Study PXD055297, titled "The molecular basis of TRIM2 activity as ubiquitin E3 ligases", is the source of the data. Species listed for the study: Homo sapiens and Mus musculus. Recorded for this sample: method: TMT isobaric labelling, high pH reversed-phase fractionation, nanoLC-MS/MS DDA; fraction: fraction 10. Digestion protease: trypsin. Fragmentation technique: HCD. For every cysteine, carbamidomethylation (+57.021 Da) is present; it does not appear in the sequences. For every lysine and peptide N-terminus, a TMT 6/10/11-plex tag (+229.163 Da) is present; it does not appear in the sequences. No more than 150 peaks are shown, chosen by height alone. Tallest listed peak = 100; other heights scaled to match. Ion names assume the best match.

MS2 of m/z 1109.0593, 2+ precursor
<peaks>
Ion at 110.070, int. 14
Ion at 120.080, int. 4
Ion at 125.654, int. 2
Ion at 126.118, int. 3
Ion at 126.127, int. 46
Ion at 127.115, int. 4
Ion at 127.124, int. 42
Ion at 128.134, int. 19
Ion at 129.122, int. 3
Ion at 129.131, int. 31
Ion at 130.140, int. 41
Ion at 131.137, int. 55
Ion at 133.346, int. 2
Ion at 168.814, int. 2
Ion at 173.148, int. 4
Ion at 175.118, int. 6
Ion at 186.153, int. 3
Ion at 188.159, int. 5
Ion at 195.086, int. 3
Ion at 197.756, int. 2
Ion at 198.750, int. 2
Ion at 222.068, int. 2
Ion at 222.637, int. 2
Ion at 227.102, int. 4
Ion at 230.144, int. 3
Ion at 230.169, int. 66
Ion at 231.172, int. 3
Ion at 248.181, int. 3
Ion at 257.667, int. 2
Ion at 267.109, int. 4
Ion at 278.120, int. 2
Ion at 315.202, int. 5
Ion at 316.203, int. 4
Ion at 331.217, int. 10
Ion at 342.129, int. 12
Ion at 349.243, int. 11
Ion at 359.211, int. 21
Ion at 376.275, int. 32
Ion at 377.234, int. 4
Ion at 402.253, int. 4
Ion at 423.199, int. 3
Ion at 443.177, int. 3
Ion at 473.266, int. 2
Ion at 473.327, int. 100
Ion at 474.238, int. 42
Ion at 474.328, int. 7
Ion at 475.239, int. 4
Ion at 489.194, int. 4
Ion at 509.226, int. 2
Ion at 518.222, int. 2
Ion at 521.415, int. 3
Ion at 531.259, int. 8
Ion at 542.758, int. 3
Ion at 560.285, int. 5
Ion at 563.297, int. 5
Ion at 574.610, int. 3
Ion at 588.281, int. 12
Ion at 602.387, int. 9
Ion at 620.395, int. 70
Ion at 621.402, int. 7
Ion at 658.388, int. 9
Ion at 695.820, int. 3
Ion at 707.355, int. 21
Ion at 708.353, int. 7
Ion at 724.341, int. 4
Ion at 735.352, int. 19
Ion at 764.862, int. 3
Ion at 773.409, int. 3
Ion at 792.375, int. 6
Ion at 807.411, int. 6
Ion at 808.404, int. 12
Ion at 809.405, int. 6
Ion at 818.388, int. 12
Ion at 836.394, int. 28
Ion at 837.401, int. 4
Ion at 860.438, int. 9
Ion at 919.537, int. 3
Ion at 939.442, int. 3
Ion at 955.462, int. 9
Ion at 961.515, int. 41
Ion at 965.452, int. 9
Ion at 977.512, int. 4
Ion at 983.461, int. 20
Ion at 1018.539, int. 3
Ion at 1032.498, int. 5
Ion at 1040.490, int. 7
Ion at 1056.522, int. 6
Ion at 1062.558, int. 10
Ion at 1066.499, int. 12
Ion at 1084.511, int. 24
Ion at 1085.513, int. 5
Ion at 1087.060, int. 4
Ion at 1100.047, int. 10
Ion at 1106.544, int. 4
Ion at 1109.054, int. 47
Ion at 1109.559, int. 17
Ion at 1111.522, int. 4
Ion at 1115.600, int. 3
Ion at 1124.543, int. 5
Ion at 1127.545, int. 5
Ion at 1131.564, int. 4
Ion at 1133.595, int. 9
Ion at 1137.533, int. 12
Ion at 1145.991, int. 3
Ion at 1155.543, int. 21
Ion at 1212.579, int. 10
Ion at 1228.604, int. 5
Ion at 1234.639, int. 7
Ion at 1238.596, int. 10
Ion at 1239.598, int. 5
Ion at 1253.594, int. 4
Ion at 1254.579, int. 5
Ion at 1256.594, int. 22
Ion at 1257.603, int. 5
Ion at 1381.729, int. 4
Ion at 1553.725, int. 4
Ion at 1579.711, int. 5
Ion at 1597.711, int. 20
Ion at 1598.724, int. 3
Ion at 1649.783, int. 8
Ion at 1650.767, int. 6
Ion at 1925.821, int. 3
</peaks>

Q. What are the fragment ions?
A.
- y1 +K, 376.28
- y2 +P, 473.33
- y3 +F, 620.40
- y6 +PED, 961.52
- y7 +T, 1062.56
- y8 +A, 1133.60
- y9 +T, 1234.64
- b1 +E, 359.21
- b2 +D, 474.24
- b3 +G, 531.26
- b4 +G, 588.28
- b5 +F, 735.35
- b6 +T, 836.39
- b7 +F, 983.46
- b8 +T, 1084.51
- b9 +A, 1155.54
- b10 +T, 1256.59
- b13 +PED, 1597.71
- y3-H2O, 602.39
- b6-H2O, 818.39
- b7-H2O, 965.45
- b8-H2O, 1066.50
- b9-H2O, 1137.53
- b13-H2O, 1579.71
- a1, 331.22
- a4, 560.29
- a5, 707.36
- a6, 808.40
- a7, 955.46
- a8, 1056.52
- a9, 1127.55
- a10, 1228.60
- precursor-H2O 2+, 1100.05
- precursor 2+, 1109.05
- internal-PE, 227.10
- internal-PED, 342.13
- internal-TPED, 443.18
- internal-PEDF, 489.19
- Imm-F, 120.08
- intact tag, 230.17
- tag reporter, 126.12
- tag reporter, 126.13
- tag reporter, 127.12
- tag reporter, 128.13
- tag reporter, 129.13
- tag reporter, 130.14
- tag reporter, 131.14
- intact tag M+1, 231.17
- y2 M+1, 474.33
- b2 M+1, 475.24
- y3 M+1, 621.40
- a5 M+1, 708.35
- a6 M+1, 809.41
- b6 M+1, 837.40
- b8 M+1, 1085.51
- precursor 2+ M+1, 1109.56
- b10 M+1, 1257.60
- b13 M+1, 1598.72

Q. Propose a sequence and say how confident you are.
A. EDGGFTFTATPEDFPK (prob. 99%)

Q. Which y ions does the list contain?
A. y1, y2, y3, y6, y7, y8 and y9.

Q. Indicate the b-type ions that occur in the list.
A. b1, b2, b3, b4, b5, b6, b7, b8, b9, b10 and b13.